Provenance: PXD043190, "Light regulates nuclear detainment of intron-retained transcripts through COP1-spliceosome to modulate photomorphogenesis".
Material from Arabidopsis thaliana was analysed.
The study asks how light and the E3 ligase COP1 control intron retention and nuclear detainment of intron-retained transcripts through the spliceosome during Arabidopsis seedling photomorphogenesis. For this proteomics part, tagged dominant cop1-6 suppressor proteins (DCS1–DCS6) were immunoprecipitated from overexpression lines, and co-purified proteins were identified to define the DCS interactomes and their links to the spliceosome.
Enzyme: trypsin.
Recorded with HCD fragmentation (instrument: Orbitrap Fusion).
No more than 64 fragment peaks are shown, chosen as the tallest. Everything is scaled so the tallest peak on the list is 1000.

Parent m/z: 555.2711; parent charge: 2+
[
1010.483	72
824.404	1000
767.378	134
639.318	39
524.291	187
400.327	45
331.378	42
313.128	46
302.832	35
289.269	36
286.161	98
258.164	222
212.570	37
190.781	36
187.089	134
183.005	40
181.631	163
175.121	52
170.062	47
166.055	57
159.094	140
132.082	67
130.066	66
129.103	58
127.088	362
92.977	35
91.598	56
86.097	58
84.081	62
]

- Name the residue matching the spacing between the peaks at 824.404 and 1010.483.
  The gap is 186.079, which matches tryptophan (W), residue mass 186.079.

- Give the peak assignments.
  [(824.404, "y8"), (258.164, "a2"), (524.291, "y4"), (159.094, "imm W"), (767.378, "y7"), (286.161, "b2"), (1010.483, "y9"), (175.121, "y1"), (639.318, "y5")]

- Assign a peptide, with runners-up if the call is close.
  1) VWGGADTFTR | 99%

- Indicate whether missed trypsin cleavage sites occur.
  No missed cleavages.

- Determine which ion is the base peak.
  m/z 824.404 is labelled y8, which refers to the last 8 residues (GGADTFTR), charge 1+.

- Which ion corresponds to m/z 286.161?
  At m/z 286.161 the ion is b2, which denotes the first 2 residues (VW), charge 1+.